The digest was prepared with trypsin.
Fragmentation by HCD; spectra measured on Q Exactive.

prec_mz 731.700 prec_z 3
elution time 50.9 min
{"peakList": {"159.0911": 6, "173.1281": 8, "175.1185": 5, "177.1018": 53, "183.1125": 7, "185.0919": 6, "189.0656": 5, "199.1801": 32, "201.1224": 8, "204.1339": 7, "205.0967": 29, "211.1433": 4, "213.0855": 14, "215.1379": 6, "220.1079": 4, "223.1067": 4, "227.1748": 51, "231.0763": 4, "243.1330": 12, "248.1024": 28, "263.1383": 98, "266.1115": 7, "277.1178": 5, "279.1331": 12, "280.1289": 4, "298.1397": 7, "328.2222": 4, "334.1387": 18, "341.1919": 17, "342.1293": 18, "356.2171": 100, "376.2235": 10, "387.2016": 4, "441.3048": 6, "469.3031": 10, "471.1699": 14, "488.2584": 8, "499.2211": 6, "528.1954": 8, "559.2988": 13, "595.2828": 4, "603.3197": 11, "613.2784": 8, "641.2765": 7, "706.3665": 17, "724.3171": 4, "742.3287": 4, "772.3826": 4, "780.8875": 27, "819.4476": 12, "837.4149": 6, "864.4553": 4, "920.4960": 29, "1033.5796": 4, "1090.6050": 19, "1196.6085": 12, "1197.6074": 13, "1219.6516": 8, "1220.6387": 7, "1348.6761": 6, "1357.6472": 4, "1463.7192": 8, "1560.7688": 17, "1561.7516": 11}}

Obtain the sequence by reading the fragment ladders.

The precursor m/z of 731.700 at charge 3+ translates to a neutral mass of 2192.078 Da.

Series: y; read from: C-terminus; start: water plus a proton (19.018):
y2 204.1339: +185.1161 = a mass that would fit G + K
y3 341.1919: +137.0580 = H
y4 488.2584: +147.0665 = F
y5 559.2988: +71.0404 = A
y6 706.3665: +147.0677 = F
y7 819.4476: +113.0811 = L/I
y8 920.4960: +101.0484 = T
y9 1033.5796: +113.0836 = L/I
y10 1090.6050: +57.0254 = G
y11 1219.6516: +129.0466 = E
y12 1348.6761: +129.0245 = E
y13 1463.7192: +115.0431 = D
y14 1560.7688: +97.0496 = P
Remainder from the last y ion to MH+: 632.32 = an unread stretch

b ladder from the N-terminus, baseline proton = 1.007:
b2 205.0967: +204.0894 = a mass that would fit F + G
b3 334.1387: +129.0420 = E

Joining the ladders at b 334.1387 and y 1560.7688: 299.19 = an unread stretch

Sequence with mass gaps: <gap 204.0894>E<gap 299.19>PDEEGLTLFAFH<gap 185.1161>. Each L may be isoleucine.

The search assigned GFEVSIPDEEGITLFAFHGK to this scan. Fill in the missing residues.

204.0894 Da is GF, whose residues add up to 204.090.
299.19 Da is VSI, whose residues add up to 299.185.
185.1161 Da is GK, whose residues add up to 185.116.
Its calculated mass is 2192.079 Da, and the precursor gives 2192.078.

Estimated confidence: 99%
Fragment matches: 177.1018: a2; 204.1339: y2; 205.0967: b2; 328.2222: internal ITL; 334.1387: b3; 341.1919: y3; 342.1293: internal PDE; 471.1699: internal PDEE; 488.2584: y4; 528.1954: internal PDEEG; 559.2988: y5; 641.2765: internal PDEEGI; 706.3665: y6; 772.3826: y14-NH3++; 780.8875: y14++; 819.4476: y7; 920.4960: y8; 1033.5796: y9; 1090.6050: y10; 1219.6516: y11; 1348.6761: y12; 1463.7192: y13; 1560.7688: y14